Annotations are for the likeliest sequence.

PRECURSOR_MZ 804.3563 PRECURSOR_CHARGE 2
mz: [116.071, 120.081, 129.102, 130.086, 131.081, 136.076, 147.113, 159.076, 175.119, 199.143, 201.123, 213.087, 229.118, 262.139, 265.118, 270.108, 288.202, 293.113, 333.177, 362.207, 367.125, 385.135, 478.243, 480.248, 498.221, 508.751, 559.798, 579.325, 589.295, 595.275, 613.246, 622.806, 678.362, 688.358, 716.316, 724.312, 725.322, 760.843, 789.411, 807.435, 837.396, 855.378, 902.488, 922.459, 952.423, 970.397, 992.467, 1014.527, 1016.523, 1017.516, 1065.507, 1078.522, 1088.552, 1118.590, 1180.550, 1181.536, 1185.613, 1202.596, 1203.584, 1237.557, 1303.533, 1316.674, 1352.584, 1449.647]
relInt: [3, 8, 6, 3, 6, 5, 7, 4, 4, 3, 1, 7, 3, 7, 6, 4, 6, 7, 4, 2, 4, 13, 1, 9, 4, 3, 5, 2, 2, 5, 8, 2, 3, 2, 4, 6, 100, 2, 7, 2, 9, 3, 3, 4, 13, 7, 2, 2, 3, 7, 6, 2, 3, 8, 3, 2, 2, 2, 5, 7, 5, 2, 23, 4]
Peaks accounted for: 147.113 = y(1) | 262.139 = y(2) | 333.177 = y(3) | 480.248 = y(4) | 595.275 = y(5) | 724.312 = y(6) | 837.396 = y(7) | 952.423 = y(8) | 1065.507 = y(9) | 1237.557 = y(11) | 1352.584 = y(12) | 1449.647 = y(13) | 725.322 = y(13)++ | 760.843 = y(14)++ | 159.076 = b(2) | 129.102 = y(1)-H2O | 130.086 = y(1)-NH3 | 716.316 = y(13)-H2O++ | 131.081 = a(2) | 201.123 = internal-DI-CO | 213.087 = internal-PN[+0.9840] | 229.118 = internal-DI | 270.108 = internal-PN[+0.9840]G | 385.135 = internal-PN[+0.9840]GD | 498.221 = internal-PN[+0.9840]GDI | 613.246 = internal-PN[+0.9840]GDID | 120.081 = F immonium
Candidate: SAPN[+0.9840]GDIDLEDFADK [99%]
Modified residues: deamidation on N4 | Molecular formula: C68H102N16O29 | Monoisotopic mass: 1606.6999 Da | Mass error: -1.1 ppm | Matched intensity: 67% | Bonds covered: 13 of 14 | Protein match: Glycine dehydrogenase (decarboxylating) (gcvP, A1B4J2) | Position in protein: 611-625 | Stretches of unproven order: G5-D6

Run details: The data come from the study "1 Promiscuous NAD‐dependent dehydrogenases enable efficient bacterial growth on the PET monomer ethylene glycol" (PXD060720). Source species: Paracoccus denitrificans SD1. The sample: material: cells. The peptides result from digestion with trypsin. Instrument: Orbitrap Exploris 480; fragmentation: HCD.